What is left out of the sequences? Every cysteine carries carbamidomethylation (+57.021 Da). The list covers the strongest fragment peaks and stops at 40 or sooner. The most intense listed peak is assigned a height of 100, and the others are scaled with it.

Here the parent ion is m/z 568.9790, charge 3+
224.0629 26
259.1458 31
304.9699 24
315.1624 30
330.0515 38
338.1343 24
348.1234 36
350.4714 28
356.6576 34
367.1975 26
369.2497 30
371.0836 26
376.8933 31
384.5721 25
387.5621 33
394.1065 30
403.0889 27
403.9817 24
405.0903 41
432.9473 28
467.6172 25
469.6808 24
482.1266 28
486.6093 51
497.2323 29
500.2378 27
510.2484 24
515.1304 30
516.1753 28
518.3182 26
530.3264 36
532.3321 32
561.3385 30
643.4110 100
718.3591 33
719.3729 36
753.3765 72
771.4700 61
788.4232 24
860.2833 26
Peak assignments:
y6	643.4110
b8-H2O	753.3765
y7	771.4700
y5	530.3264
int. IAAL	369.2497
Rank 1: GVATQSNIYQIAALQK [low, 60%] or something else [low, 40%]

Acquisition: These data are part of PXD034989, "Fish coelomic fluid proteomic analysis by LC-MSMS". Proteins were cut into peptides with trypsin. The spectra were recorded on timsTOF Pro.